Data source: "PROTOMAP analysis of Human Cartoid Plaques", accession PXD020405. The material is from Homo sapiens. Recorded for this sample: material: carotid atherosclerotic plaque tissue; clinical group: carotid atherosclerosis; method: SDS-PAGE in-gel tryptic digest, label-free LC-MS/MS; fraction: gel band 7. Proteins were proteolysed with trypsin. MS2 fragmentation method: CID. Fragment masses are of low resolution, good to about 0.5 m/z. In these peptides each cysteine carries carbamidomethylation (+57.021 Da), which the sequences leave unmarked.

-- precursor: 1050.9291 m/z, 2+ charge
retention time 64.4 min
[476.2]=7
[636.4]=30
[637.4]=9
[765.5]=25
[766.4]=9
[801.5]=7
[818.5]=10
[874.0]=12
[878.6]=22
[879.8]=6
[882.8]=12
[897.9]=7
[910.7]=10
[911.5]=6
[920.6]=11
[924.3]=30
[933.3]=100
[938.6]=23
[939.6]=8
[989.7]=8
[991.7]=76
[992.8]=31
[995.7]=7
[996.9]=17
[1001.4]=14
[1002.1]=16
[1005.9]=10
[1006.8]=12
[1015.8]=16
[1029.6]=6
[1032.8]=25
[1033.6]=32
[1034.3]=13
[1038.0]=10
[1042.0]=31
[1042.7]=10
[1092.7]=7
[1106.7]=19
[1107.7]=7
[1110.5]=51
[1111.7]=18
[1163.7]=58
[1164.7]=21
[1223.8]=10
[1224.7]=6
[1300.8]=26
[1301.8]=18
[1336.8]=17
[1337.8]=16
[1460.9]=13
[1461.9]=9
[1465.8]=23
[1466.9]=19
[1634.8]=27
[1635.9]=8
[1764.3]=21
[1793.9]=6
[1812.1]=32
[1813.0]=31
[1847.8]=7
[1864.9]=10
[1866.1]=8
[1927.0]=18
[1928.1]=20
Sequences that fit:
#1 [+42.0106]-MASGSCQGCEEDEETLKK, probability 0.90
PTMs: acetylation on the N-terminus
Molecular formula: C81H133N23O36S3
Error: -0.4 ppm
Cleavages seen: 3 of 17
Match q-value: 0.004
Neutral mass: 2099.844 Da
Annotated peaks: 991.7 = y8, 1110.5 = b10, 992.8 = y8 iso1, 1042.0 = precursor-H2O²⁺, 636.4 = b6, 1465.8 = y12, 1466.9 = y12 iso1, 1111.7 = b10 iso1, 637.4 = b6 iso1, 476.2 = b5